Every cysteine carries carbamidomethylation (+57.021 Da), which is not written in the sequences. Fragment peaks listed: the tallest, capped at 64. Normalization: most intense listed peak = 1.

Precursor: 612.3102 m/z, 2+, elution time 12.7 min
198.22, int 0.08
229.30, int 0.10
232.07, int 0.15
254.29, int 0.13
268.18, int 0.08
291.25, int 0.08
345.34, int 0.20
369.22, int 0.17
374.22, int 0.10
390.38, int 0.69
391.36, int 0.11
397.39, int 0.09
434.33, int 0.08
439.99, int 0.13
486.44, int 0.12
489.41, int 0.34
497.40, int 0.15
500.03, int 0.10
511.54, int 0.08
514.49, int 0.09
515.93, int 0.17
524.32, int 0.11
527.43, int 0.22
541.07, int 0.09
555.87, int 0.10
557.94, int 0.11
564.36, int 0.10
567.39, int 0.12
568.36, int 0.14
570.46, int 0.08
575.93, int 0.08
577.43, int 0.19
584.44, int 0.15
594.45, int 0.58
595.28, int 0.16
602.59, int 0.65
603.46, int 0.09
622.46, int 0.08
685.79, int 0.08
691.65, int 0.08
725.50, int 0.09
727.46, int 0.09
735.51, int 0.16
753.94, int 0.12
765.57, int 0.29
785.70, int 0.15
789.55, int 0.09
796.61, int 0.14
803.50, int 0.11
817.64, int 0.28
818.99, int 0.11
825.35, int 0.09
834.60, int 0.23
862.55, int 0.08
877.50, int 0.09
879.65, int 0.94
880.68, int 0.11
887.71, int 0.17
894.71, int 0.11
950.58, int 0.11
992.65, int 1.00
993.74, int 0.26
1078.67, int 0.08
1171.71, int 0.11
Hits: {"ACLNYIVNEK": "99%"}
Molecular formula: C53H86N14O17S | Theoretical neutral mass: 1222.6016 Da | Bond coverage: 6 of 9 | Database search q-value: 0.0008
Assignments:
y3 +NEK 390.38
y4 +V 489.41
y5 +I 602.59
y6 +Y 765.57
y7 +N 879.65
y8 +L 992.65
b3 +ACL 345.34
b5 +NY 622.46
b6 +I 735.51
b7 +V 834.60
y7-NH3 862.55
b7-NH3 817.64
a5 594.45
y3 isotope 391.36
y7 isotope 880.68
y8 isotope 993.74

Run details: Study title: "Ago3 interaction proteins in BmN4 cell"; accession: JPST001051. The sample material stems from Bombyx mori. The sample: strain: BmN4; material: cell lysate; extract: anti-Ago3 immunoprecipitate. The proteins were cleaved with trypsin. Mass spectrometer LTQ Orbitrap Velos, fragmentation CID. Fragment tolerance: 0.5 m/z.